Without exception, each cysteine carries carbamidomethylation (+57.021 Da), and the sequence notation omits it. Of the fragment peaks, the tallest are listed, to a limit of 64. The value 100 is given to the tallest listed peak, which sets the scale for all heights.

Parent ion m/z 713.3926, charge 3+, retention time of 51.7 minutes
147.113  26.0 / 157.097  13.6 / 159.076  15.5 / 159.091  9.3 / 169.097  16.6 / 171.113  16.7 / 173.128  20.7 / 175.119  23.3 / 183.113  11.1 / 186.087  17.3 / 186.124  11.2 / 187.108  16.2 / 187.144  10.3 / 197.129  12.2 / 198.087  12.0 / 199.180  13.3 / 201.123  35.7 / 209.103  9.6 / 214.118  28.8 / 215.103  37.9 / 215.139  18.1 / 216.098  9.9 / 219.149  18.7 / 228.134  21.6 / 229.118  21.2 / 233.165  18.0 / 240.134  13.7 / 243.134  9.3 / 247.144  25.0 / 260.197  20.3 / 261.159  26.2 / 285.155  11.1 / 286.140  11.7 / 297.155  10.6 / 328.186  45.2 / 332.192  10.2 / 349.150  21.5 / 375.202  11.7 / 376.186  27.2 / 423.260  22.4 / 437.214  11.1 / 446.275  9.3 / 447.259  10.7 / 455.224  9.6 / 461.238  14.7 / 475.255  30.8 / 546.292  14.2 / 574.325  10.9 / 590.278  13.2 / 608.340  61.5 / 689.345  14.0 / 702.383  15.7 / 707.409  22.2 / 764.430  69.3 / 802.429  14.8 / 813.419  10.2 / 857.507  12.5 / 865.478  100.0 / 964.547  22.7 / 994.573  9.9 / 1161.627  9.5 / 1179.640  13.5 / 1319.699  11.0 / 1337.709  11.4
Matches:
* VDIFVAGVGTGGTVTGVGQYLK (confidence 0.99)
PTMs: none
Elemental formula: C97H156N24O30
Mass error: +6.6 ppm
Share of listed intensity explained: 70%
Bond coverage: 15 of 21
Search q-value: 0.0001
Neutral mass: 2137.156 Da
Order taken from the database: V1-D2, A6-G7, G9-T10, G11-T13, G18-Q19
Labelled peaks:
147.113,y1
157.097,internal GV
159.076,internal GT
171.113,internal VA
186.087,internal GQ
187.108,a2
198.087,internal GTG-H2O
214.118,internal GVG
215.103,b2
216.098,internal GTG
219.149,internal FV-CO
228.134,internal VAG
229.118,internal DI
233.165,internal IF-CO
247.144,internal FV
260.197,y2
261.159,internal IF
285.155,internal VGQ
328.186,b3
349.150,internal GQY
375.202,internal FVAG
376.186,internal DIF
423.260,y3
447.259,a4
475.255,b4
574.325,b5
608.340,y5
702.383,b7
707.409,y6
764.430,y7
865.478,y8
964.547,y9
1161.627,y12-H2O
1179.640,y12
1319.699,y14-H2O
1337.709,y14
Likely also present: SLKPWDYAAGMLLVEEAGGK/3 at m/z 712.37, with b2 201.123, y4 332.192, y5 461.238, y6 590.278, y7 689.345, y8 802.429

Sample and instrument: This one is from Roseburia intestinalis L1-82. Sample conditions: strain: L1-82; genome: PRJNA30005; medium: YCFA with 0.5% glucose; time: mid-exponential phase. The protease here was trypsin. Which instrument and fragmentation? Q Exactive and HCD.